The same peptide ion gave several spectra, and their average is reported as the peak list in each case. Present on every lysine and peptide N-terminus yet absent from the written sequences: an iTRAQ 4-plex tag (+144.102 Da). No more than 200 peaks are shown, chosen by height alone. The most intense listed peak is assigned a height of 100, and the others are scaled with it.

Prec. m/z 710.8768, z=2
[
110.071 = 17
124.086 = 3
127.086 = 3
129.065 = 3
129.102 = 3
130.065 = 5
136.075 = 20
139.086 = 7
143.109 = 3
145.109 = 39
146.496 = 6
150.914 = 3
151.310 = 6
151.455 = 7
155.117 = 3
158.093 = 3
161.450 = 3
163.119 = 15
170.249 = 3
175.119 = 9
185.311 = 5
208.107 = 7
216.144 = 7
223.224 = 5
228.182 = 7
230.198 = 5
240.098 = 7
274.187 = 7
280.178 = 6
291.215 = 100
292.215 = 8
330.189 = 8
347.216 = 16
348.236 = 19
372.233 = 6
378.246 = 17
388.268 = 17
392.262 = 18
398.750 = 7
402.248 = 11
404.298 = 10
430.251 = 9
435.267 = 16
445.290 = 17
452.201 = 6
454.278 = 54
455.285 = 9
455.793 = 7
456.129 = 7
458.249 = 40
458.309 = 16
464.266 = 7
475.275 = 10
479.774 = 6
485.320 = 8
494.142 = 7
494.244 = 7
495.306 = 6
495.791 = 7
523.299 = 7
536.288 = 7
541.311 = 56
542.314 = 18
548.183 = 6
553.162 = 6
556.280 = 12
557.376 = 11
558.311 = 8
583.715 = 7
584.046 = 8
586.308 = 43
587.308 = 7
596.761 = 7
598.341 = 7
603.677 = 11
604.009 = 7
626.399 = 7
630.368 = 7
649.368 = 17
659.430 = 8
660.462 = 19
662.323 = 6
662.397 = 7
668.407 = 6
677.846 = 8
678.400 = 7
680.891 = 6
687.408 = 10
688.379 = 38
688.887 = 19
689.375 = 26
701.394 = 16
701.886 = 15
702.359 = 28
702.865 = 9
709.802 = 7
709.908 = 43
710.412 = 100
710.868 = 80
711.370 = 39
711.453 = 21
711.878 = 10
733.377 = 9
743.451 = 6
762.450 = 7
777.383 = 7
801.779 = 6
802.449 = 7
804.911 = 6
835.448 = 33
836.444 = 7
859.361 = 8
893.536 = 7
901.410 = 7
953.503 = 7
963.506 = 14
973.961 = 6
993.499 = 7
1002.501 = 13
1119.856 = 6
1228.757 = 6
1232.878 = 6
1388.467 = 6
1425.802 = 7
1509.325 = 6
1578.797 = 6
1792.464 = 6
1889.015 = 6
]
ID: ANQQFFSYK
Certainty: 99%
Lower-ranked matches: none
Matched intensity: 43%
Backbone bonds with an ion: 8 of 8
Residues whose order the peaks leave open: none
Fragment assignments:
136.075 → imm(Y)
145.109 → whole tag
216.144 → b1+
274.187 → y1-NH3+
291.215 → y1+
292.215 → y1+ isotope
330.189 → b2+
430.251 → a3+
454.278 → y2+
455.285 → y2+ isotope
458.249 → b3+
523.299 → y3-H2O+
541.311 → y3+
542.314 → y3+ isotope
558.311 → a4+
586.308 → b4+
587.308 → b4+ isotope
688.379 → y4+
689.375 → y4+ isotope
702.359 → parent-NH3++
702.865 → parent-NH3++ isotope
710.868 → parent++
711.370 → parent++ isotope
711.878 → parent++ 2nd isotope
733.377 → b5+
835.448 → y5+
836.444 → y5+ isotope
963.506 → y6+

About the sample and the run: The sample is from Plasmodium falciparum. Ion dissociation was performed by HCD.